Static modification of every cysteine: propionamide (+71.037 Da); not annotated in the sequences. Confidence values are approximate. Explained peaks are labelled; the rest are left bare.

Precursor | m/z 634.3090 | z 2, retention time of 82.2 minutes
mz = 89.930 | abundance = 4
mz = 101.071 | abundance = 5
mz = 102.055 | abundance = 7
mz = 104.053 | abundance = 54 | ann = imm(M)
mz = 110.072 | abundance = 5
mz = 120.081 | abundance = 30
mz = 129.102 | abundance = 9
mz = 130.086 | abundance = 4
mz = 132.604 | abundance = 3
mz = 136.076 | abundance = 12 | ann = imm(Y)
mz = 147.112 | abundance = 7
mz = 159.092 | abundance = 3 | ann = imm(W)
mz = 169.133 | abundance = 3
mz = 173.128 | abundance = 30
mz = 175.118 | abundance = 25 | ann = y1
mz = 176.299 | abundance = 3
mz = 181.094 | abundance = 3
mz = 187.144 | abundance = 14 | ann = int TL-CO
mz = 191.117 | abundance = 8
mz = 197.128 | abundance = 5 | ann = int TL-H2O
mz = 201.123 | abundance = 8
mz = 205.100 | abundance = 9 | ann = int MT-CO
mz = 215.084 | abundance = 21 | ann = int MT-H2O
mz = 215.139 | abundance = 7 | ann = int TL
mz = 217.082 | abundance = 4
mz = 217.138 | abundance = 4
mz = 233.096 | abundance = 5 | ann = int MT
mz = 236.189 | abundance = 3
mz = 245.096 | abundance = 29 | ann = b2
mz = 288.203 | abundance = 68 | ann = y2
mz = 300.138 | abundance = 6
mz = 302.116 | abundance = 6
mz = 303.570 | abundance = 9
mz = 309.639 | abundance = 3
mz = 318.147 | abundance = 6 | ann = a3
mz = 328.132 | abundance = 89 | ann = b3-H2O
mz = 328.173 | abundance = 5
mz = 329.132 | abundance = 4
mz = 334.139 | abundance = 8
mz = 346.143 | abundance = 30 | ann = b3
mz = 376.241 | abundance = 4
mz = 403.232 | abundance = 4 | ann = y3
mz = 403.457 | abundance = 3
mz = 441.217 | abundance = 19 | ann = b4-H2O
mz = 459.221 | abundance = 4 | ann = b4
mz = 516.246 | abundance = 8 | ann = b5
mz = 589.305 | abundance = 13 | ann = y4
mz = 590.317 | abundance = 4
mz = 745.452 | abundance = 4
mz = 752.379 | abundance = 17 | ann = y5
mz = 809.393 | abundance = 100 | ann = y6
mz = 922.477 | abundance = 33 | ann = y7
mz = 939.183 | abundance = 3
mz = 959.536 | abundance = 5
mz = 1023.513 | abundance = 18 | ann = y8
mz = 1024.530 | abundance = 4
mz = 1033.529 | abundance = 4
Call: (+42.01)-AMTLGYWDIR (almost certain, 99%)
Modifications: acetylation on the N-terminus
Molecular formula: C58H86N14O16S
Theoretical neutral mass: 1266.6067 Da
Error: -2.6 ppm
Intensity explained: 74%
Stretches of unproven order: A1-M2

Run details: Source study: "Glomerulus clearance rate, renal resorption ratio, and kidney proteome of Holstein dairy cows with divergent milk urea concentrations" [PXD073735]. The biological material was derived from Bos taurus. Sample conditions: strain: German Holstein; material: kidney cortex and medulla; medium: total mixed ration, 15% crude protein. Digestion enzyme: trypsin. The peptides were measured on Q Exactive HF.